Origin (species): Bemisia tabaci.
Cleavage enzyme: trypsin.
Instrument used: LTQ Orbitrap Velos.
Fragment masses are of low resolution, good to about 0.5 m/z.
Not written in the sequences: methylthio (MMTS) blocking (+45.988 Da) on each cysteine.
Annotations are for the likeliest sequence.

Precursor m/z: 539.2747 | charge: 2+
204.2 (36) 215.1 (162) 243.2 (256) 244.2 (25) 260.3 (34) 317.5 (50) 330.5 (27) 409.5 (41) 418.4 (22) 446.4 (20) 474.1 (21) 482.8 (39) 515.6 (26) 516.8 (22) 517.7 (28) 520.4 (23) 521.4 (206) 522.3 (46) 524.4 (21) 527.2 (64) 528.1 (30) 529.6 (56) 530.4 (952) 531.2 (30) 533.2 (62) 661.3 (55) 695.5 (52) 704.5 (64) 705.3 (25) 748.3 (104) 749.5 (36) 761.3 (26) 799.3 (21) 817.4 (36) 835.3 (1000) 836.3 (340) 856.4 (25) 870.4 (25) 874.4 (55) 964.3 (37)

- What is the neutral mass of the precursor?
  Result 1076.535 Da; calc: (m/z − 1.00728) × 2.

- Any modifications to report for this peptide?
  Modifications to report: none.

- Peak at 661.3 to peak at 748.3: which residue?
  The distance between the peaks is 87.0, which fits the residue mass of serine (S), 87.0.

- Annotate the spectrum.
  835.3 = y8, 530.4 = parent-H2O 2+, 836.3 = y8 13C, 243.2 = b2, 215.1 = a2, 748.3 = y7, 527.2 = b5-H2O, 533.2 = y5, 874.4 = b8, 661.3 = y6, 482.8 = y9 2+, 964.3 = y9, 817.4 = y8-H2O, 204.2 = y2, 749.5 = y7 13C, 528.1 = b5-H2O 13C, 761.3 = b7, 856.4 = b8-H2O

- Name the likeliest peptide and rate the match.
    LESSQSELGK [99%]

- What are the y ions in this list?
  y2, y5, y6, y7, y8 and y9.

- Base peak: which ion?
  m/z 835.3 is y8: the last 8 residues (SSQSELGK), charge 1+.

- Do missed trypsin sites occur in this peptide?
  No, none.

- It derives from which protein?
  Uncharacterized protein (BEMITA_LOCUS10834, A0A9P0AFZ0), residues 407 to 416.